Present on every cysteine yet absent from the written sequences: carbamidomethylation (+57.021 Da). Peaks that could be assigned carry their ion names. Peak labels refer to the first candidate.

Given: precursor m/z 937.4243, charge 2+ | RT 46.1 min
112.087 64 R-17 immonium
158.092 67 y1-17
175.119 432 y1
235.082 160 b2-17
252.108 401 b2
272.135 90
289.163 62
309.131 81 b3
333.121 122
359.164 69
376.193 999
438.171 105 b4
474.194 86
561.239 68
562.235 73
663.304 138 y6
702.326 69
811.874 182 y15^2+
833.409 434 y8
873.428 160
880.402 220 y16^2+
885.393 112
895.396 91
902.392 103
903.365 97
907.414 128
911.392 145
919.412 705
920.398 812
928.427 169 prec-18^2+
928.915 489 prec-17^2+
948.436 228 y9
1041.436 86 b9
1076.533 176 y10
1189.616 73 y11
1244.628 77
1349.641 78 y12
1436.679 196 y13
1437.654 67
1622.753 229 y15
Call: NHGESCLKDGLGQSSER (confidence 99%)
Modified residues: only the fixed ones
Molecular formula: C73H120N26O30S
Mass error: -2.3 ppm
Explained intensity: 49%
Bond coverage: 11 of 16
Protein match: Leucine-rich repeat flightless-interacting protein 1 (Lrrfip1, Q3UZ39)
Position in protein: 439-455
Species: Mus musculus
Neutral mass: 1872.834 Da
Residues the ladder does not order: G10-L11, G12-E16

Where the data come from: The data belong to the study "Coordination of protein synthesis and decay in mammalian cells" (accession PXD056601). Sample: Mus musculus. The protease used was trypsin. Spectra were recorded on Orbitrap Exploris 480 using HCD fragmentation.